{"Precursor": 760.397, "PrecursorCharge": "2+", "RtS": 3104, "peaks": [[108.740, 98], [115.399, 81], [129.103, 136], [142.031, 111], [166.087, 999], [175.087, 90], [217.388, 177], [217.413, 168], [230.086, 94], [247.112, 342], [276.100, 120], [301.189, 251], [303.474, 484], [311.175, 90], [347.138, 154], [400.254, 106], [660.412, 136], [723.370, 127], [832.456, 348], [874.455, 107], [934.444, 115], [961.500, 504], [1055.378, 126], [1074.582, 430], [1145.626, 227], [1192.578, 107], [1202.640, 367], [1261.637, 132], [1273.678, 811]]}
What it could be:
- VM[Oxidation]AGALEGDIFVGPK - 0.99
PTMs: oxidation on M2; Molecular formula: C68H110N16O21S; Calculated mass: 1518.7752 Da; Cleavages seen: 9 of 14; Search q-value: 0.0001; Source protein: Actin-related protein 1 (Arp1, P45889); Protein positions: 47-61; Neutral mass: 1518.779 Da
Ions assigned:
  129.10 y1-H2O
  247.11 b2
  276.10 internal M[Oxidation]AG
  301.19 y3
  347.14 internal M[Oxidation]AGA
  400.25 y4
  660.41 y6
  832.46 y8
  961.50 y9
  1074.58 y10
  1145.63 y11
  1202.64 y12
  1273.68 y13

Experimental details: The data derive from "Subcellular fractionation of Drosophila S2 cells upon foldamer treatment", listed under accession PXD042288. The biological material was derived from Drosophila melanogaster. The sample: material: cultured cells; medium: Schneider's Drosophila medium; time: 48 h. The peptides result from digestion with trypsin. Setup: Q Exactive HF, HCD.